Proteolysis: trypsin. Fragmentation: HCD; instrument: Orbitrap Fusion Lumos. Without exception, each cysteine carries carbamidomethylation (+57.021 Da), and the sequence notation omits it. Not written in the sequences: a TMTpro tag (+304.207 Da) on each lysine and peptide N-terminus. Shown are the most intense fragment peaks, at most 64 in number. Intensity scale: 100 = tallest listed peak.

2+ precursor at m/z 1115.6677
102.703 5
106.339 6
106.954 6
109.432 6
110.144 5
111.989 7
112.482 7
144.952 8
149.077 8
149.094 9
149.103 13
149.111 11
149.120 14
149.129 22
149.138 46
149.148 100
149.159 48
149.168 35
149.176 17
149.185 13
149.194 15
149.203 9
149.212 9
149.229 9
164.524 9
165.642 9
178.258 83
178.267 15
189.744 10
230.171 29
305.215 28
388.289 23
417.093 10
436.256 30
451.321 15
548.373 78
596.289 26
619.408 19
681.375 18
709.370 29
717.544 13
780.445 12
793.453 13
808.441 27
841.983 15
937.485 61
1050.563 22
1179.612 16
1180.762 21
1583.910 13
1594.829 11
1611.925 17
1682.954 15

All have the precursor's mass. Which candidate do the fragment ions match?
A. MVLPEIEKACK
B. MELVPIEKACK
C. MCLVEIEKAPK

Select C (MCLVEIEKAPK). Match counts for b and y ions: 2 for A, 2 for B and 14 for C.

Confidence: 99%
Labelled peaks:
451.321 y1
548.373 y2
619.408 y3
1180.762 y5
436.256 b1
596.289 b2
709.370 b3
808.441 b4
937.485 b5
1050.563 b6
1179.612 b7
1611.925 b8
1682.954 b9
841.983 b9 2+
681.375 a3
780.445 a4
1583.910 a8
305.215 intact tag